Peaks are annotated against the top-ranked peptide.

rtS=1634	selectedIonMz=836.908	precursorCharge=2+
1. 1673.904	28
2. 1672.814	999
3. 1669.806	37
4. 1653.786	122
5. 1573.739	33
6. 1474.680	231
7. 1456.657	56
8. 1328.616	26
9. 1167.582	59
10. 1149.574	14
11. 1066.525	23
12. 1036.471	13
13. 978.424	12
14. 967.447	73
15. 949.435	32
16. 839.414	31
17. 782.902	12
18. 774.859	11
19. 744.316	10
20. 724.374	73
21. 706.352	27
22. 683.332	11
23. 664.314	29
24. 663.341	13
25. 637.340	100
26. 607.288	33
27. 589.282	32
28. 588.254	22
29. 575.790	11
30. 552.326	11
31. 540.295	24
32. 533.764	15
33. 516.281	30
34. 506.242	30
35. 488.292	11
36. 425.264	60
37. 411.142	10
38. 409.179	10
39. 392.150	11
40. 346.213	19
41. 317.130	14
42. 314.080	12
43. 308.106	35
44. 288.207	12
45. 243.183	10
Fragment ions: 288.21 = y2 +IR, 425.26 = y3 +H, 540.30 = y4 +D, 637.34 = y5 +P, 724.37 = y6 +S, 967.45 = y8 +EN, 1066.53 = y9 +V, 533.76 = y9 2+, 1167.58 = y10 +T, 664.31 = y11 2+ +C[Carbamidomethyl], 1474.68 = y12 +F, 1573.74 = y13 +V, 346.21 = b3 +VVF, 506.24 = b4 +C[Carbamidomethyl], 607.29 = b5 +T, 706.35 = b6 +V, 949.44 = b8 +EN, 1036.47 = b9 +S, 1149.57 = y10-H2O, 1456.66 = y12-H2O, 589.28 = b5-H2O, 1672.81 = p
Peptide: VVFC[Carbamidomethyl]TVENSPDHIR
Reliability: very high, 99%
Other candidates: none close
Mods: carbamidomethylation on C4
Theoretical neutral mass: 1671.8039 Da
Intensity explained: 80%
Bond coverage: 11 of 13
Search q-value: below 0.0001
Source protein: Chemotaxis receiver domain protein CheYIV (CCNA_03585, A0A0H3CFC3)
Measured neutral mass: 1671.801 Da
Residues the ladder does not order: E7-N8, I13-R14

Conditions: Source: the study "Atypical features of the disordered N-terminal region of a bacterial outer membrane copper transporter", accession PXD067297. Origin (species): Caulobacter vibrioides NA1000. Experimental condition: strain: NA1000; medium: PYE. Digest: trypsin. For these measurements the instrument was timsTOF Pro.